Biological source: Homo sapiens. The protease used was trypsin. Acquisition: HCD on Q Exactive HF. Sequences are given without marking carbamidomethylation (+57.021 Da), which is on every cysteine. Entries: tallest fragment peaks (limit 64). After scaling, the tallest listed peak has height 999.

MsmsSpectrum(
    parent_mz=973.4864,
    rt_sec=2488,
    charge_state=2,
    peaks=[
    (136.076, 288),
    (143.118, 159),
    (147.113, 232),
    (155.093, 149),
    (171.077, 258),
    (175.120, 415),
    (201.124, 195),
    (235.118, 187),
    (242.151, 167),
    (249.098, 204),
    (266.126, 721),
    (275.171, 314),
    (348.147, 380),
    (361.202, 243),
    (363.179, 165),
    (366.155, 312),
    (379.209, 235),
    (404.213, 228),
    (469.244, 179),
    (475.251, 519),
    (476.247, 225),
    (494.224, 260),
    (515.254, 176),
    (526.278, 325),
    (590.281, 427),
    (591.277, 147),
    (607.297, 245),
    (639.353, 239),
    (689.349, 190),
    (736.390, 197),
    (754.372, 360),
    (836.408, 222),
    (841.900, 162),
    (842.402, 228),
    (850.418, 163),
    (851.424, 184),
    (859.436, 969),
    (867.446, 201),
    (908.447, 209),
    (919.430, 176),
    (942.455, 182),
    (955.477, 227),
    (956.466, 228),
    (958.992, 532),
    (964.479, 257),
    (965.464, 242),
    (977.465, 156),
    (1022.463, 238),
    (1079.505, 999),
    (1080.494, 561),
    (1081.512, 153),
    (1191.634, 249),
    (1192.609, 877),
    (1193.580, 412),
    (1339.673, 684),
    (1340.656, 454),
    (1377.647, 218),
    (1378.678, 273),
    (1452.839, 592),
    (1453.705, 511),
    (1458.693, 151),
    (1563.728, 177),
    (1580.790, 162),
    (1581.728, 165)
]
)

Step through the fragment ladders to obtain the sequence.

For precursor m/z 973.4864 and charge 2+: neutral mass 1944.958 Da.

Take water plus a proton (19.018) as the start and read the y series from the C-terminus:
y1 147.113: +128.095 = K
y(n) 275.171: +128.058 = possibly Q, or A + G
y(n) 404.213: +129.042 = E
y(n) 475.251: +71.038 = A
y(n) 590.281: +115.030 = D
y(n) 689.349: +99.068 = V
y(n) 836.408: +147.059 = F
y(n) 965.464: +129.056 = E
y(n) 1079.505: +114.041 = a gap consistent with N, or G + G
y(n) 1339.673: +260.168 = possibly F + L/I
From the final y ion to the full peptide (MH+): 606.29 = an unresolved gap

b series, read from the N-terminus, starting from a proton (1.007):
b(n) 366.155: +365.148 = an unresolved gap
b(n) 494.224: +128.069 = Q
b(n) 607.297: +113.073 = L/I
b(n) 754.372: +147.075 = F
b(n) 867.446: +113.074 = L/I

Sequence with mass gaps: <gap 365.148>QLFL<gap 114.041>EFVDAE<gap 128.058>K. Mass does not tell L from I, so L stands for either.

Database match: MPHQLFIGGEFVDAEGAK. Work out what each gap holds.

MPH weighs 365.152, for the gap of 365.148.
GG weighs 114.043, for the gap of 114.041.
GA weighs 128.059, for the gap of 128.058.
Total: 1944.940 Da calculated, 1944.958 Da from the precursor.

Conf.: 99%
Peak identities:
1079.505  y11
859.436  y16++
266.126  int. HQ
1339.673  y13
475.251  y5
1453.705  b13-H2O
590.281  y6
348.147  b3-H2O
754.372  b6
526.278  int. HQLF
275.171  y3
366.155  b3
494.224  b4
964.479  precursor-H2O++
607.297  b5
965.464  y9
1022.463  y10
379.209  int. HQL
147.113  y1
404.213  y4
836.408  y8
867.446  b7
201.124  y2-NH3
689.349  y7
235.118  int. PH
242.151  int. QL
363.179  int. PHQ
850.418  b7-NH3
1580.790  y15